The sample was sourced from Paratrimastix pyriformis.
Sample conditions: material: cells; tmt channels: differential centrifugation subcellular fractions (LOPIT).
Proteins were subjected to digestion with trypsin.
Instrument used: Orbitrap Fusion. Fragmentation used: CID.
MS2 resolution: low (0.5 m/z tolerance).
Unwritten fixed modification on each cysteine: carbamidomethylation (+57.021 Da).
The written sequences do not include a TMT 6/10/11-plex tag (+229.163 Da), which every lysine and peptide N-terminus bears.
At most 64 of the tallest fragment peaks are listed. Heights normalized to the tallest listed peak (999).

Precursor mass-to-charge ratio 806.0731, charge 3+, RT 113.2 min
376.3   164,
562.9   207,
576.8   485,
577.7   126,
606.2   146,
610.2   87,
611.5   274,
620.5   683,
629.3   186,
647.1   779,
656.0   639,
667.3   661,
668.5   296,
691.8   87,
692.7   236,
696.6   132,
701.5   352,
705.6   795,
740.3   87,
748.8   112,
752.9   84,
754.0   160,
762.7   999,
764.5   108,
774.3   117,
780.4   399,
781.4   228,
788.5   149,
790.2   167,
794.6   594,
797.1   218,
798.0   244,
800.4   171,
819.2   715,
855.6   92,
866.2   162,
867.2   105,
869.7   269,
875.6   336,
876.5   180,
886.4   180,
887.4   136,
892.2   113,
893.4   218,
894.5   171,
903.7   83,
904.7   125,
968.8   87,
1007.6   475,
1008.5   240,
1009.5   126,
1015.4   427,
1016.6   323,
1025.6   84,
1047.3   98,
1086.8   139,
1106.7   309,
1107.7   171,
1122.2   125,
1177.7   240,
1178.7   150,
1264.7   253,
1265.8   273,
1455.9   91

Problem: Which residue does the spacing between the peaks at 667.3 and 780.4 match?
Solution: The match is leucine or isoleucine (L/I): gap 113.1, residue mass 113.1.

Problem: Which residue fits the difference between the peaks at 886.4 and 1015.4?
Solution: Observed difference: 129.0. Matching residue: glutamate (E). Residue mass: 129.0.

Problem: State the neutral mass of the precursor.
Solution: 2415.197 Da [(m/z − 1.00728) × 3].

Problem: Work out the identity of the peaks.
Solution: 576.8 b8^2+ | 610.2 y5 | 620.5 b9^2+ | 629.3 b4 | 656.0 b10^2+ | 667.3 y6 | 701.5 y13^2+ | 705.6 b11^2+ | 762.7 b12^2+ | 780.4 y7 | 781.4 y7 isotope | 800.4 prec-H2O^3+ | 819.2 b13^2+ | 875.6 b14^2+ | 886.4 b6 | 893.4 y8 | 1007.6 y9 | 1008.5 y9 isotope | 1015.4 b7 | 1016.6 b7 isotope | 1106.7 y10 | 1107.7 y10 isotope | 1177.7 y11 | 1178.7 y11 isotope | 1264.7 y12

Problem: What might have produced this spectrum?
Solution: {"MGPNWAEHSAVNLLGQYGSR": 0.99}

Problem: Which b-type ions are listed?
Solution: b4, b6, b7, b8, b9, b10, b11, b12, b13 and b14.